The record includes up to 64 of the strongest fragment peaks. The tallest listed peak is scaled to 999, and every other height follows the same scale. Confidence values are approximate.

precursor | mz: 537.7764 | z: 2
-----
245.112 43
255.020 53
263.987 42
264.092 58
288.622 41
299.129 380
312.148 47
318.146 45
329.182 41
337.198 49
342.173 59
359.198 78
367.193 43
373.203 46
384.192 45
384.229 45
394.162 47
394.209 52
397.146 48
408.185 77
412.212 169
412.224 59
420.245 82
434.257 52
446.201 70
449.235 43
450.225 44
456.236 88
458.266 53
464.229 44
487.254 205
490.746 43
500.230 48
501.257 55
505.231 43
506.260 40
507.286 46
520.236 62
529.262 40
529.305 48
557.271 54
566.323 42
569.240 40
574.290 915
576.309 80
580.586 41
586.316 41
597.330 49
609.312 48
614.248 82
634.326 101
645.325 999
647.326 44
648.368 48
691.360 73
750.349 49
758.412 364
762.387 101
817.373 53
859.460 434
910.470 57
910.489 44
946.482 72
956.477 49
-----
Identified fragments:
b3: 329.182
y3-NH3: 342.173
y3: 359.198
y4-H2O: 412.224
b5: 487.254
p-NH3 2+: 529.262
b7: 645.325
y9: 859.460
y10: 946.482
Sequence: (+57.02)-ASLGTGTASPR
Estimated probability: 0.60
Alternative assignments: none close
Measured neutral mass: 1073.538 Da

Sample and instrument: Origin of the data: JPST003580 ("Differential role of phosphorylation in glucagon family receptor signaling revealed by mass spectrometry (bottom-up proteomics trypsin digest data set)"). The material is from Homo sapiens. Experimental condition: strain: FreeStyle 293-F; material: cells; treatment: vehicle (DMSO); time: 10 min. For digestion, trypsin was used.